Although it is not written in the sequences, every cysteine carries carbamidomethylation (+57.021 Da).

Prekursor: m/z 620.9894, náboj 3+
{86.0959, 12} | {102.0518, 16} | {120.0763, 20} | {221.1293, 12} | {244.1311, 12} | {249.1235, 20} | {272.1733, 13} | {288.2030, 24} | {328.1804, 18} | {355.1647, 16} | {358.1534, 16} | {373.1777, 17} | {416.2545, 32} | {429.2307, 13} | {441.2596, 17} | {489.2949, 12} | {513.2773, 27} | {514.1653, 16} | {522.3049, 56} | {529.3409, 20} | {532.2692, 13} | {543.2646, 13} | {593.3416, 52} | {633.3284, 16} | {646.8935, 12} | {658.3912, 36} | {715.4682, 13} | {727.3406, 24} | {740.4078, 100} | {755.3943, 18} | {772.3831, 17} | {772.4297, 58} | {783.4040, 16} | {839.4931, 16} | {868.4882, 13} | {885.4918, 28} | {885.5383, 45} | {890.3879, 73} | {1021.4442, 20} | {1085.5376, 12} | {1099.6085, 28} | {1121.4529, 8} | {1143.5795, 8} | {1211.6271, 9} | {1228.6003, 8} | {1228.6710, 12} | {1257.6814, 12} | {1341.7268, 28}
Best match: GDVTFLEDVLNEIQLR
Confidence: 0.99
Theoretical neutral mass: 1859.9629 Da
Precursor error: -8.9 ppm
Matched intensity: 32%
Cleavages seen: 9 of 15
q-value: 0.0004
From protein: Probable arginine--tRNA ligase, mitochondrial (RARS2, Q5T160)
Location: 388-403
Neutral mass: 1859.946 Da
Fragment matches: y(6) 772.43 | y(5) 658.39 | y(3) 416.25 | y(9) 1099.61 | y(11) 1341.73 | y(2) 288.20 | y(4) 529.34 | y(6)-NH3 755.39 | b(4) 373.18 | b(6) 633.33 | b(4)-H2O 355.16 | y(7)-NH3 868.49 | y(10) 1228.67 | a(3) 244.13 | imm L/I 86.10 | y(10)-NH3 1211.63

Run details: Sample origin: Homo sapiens. The proteins had been digested by trypsin. Tandem mass spectra were obtained on TripleTOF 5600.